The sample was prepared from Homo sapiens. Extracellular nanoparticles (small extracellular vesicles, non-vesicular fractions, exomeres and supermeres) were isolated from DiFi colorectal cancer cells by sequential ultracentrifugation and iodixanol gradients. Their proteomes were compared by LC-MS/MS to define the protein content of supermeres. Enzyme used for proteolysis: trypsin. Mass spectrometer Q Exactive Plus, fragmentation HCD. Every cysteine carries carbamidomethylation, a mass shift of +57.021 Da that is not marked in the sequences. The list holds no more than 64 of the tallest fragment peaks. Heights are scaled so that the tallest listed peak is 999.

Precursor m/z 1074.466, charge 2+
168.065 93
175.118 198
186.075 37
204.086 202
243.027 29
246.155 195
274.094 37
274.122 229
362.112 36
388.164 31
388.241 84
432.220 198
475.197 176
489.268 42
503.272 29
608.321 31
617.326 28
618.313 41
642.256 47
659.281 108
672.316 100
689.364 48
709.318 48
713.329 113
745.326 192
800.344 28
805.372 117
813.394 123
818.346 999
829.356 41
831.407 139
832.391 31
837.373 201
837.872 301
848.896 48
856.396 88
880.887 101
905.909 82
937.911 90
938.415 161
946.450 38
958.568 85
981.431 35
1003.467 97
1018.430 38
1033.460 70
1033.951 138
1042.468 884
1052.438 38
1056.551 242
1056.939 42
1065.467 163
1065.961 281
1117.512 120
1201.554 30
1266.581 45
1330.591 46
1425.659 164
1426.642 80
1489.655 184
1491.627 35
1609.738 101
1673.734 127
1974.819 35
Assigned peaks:
- 175.118: y1 +R
- 246.155: y2 +A
- 432.220: y4 +GE
- 818.346: y7 +PCE
- 946.450: y8 +K
- 1003.467: y9 +G
- 1117.512: y10 +N
- 1489.655: y13 +PQM(ox)
- 745.326: y13 2+
- 1673.734: y15 +PS
- 837.373: y15 2+
- 880.887: y16 2+ +S
- 937.911: y17 2+ +N
- 274.122: b2 +LC
- 388.164: b3 +N
- 475.197: b4 +S
- 659.281: b6 +PS
- 1330.591: b12
- 800.344: y7-H2O
- 1425.659: y13-CH4SO
- 713.329: y13-CH4SO 2+
- 1609.738: y15-CH4SO
- 805.372: y15-CH4SO 2+
- 905.909: y17-CH4SO 2+
- 642.256: b6-NH3
- 1266.581: b12-CH4SO
- 1042.468: prec-CH4SO 2+
- 1065.467: prec-H2O 2+
- 1065.961: prec-NH3 2+
- 362.112: internal-CNS
- 672.316: internal-PQM(ox)NGK
- 837.872: y15 2+ 13C
- 938.415: y17 2+ 13C
First choice: LCNSPSPQM(ox)NGKPCEGEAR
Match probability: 0.99
Molecular formula: C84H138N28O32S3; Explained intensity: 74%; Backbone bonds with an ion: 11 of 18; From protein: Thrombospondin-1 (THBS1, P07996); Organism: Homo sapiens; Residues the ladder does not order: L1-C2, P5-S6, P7-M9, P13-E15, G16-E17